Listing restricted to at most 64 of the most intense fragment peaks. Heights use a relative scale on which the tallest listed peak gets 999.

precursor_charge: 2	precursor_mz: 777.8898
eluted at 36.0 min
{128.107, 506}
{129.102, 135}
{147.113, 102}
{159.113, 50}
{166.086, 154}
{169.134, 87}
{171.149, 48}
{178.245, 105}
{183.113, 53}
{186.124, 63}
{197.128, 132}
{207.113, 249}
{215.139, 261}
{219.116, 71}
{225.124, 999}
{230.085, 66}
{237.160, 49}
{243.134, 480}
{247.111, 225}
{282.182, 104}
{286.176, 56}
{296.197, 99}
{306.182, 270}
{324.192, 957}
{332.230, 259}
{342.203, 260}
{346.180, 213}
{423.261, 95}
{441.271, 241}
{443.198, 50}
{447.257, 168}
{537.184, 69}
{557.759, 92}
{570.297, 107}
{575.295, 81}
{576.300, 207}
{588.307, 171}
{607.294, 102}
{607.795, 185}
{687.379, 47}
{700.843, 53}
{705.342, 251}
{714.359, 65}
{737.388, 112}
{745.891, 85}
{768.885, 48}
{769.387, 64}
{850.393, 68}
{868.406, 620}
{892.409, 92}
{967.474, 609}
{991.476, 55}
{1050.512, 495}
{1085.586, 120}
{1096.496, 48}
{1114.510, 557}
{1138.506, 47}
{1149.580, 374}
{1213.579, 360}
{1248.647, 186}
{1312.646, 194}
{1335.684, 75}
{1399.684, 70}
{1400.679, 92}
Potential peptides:
* (+42.01)-LSVVM(+15.99)VYEEDGKK, 0.80
Matched peaks:
ion	m/z
y1	147.113
y3	332.230
y4	447.257
y5	576.300
y6	705.342
y7	868.406
y8	967.474
y9	1114.510
y9^2+	557.759
y10	1213.579
y10^2+	607.294
y11	1312.646
y12	1399.684
b2	243.134
b3	342.203
b4	441.271
b5	588.307
b6	687.379
y1-18	129.102
y7-18	850.393
y9-64	1050.512
y9-18	1096.496
y10-64	1149.580
y10-64^2+	575.295
y11-64	1248.647
y12-64	1335.684
b2-18	225.124
b3-18	324.192
b4-18	423.261
b5-18	570.297
a1	128.107
a2	215.139
parent-64^2+	745.891
parent-18^2+	768.885
int. GK	186.124
int. VM(+15.99)-28	219.116
int. VM(+15.99)	247.111
int. SVV	286.176
int. VVM(+15.99)	346.180
int. YEED	537.184
parent-18^2+ isotope	769.387
y12 isotope	1400.679

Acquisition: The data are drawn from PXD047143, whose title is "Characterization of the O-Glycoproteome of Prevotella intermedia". Species of origin: Prevotella intermedia ATCC 25611 = DSM 20706. Experimental condition: strain: ATCC 25611. Digestion enzyme: trypsin. Acquisition was done on Orbitrap Fusion Lumos.